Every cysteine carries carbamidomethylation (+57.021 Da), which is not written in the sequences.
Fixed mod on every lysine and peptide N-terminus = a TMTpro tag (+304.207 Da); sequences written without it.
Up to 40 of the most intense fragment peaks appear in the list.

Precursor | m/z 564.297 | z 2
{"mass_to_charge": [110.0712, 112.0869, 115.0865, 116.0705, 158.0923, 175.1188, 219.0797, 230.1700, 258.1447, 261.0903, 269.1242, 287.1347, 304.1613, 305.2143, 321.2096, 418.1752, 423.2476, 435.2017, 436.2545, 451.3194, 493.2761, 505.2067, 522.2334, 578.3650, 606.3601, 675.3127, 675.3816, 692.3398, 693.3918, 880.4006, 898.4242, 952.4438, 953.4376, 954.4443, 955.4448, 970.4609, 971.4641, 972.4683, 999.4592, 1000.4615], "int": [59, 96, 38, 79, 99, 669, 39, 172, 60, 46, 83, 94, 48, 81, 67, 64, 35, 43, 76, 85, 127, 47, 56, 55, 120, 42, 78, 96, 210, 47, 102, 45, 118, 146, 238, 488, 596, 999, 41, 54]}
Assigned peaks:
175.1188 → y1
304.1613 → y2
435.2017 → y3
522.2334 → y4
692.3398 → y6
436.2545 → b1
493.2761 → b2
606.3601 → b3
693.3918 → b4
158.0923 → y1-NH3
287.1347 → y2-NH3
418.1752 → y3-NH3
505.2067 → y4-NH3
675.3127 → y6-NH3
675.3816 → b4-H2O
578.3650 → a3
258.1447 → internal GLS
112.0869 → immonium R-NH3
305.2143 → intact tag
Matches:
1) MGLSMER | firm, 99%
Modified residues: only the fixed ones; Chemical formula: C40[13C]7H83N11[15N]2O14S2; Intensity explained: 38%; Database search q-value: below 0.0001; Organism: Homo sapiens; Observed mass: 1126.579 Da; Order not fixed by the main ion series: none

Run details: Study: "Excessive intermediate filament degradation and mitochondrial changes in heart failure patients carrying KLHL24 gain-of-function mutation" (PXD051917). The sample comes from Homo sapiens. The sample was digested using trypsin. Precursors were fragmented using HCD; instrument: Orbitrap Exploris 480.